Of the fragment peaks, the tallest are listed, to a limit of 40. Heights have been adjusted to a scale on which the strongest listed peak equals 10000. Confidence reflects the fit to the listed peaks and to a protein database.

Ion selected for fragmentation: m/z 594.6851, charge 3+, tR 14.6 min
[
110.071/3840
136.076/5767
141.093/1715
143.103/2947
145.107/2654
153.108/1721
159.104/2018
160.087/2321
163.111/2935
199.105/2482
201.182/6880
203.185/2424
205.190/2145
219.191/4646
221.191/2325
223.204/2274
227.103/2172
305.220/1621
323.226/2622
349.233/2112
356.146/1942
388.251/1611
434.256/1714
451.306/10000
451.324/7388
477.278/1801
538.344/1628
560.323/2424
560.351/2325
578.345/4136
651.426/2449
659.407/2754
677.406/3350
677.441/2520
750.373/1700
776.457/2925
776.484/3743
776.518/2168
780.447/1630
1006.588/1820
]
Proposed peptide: [+304.2054]-TATVVPEESLK[+304.2054] (fairly confident, 95%)
Formula: C65[13C]14H136N18[15N]2O25
Monoisotopic mass: 1781.0396 Da
Mass error: -3.4 ppm
Source protein: Uncharacterized protein (Ahy_A09g045038, A0A445BLD8)
Protein positions: 480-490
Neutral mass: 1781.033 Da
Order not shown by the fragments: T1-T3, P6-E8, S9-L10
Assigned peaks:
  451.32 y1 +K[+304.2054]
  651.43 y3 +SL
  1006.59 y6 +PEE
  578.35 b3 +[+304.2054]-TAT
  677.41 b4 +V
  776.48 b5 +V
  560.32 b3-H2O
  659.41 b4-H2O
  356.15 internal-PEE

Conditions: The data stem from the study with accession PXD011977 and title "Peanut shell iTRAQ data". Organism of origin: Arachis hypogaea. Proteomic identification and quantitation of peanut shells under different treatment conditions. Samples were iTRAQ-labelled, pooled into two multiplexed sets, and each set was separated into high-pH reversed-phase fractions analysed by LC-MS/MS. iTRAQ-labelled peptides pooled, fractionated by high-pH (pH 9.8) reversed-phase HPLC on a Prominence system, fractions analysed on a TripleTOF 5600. Sample details: run type: fraction series; material: shell; extract: high-pH reversed-phase peptide fraction; itraq channels: mixed treatment conditions. For digestion, trypsin was used. The peptides were measured on TripleTOF 5600.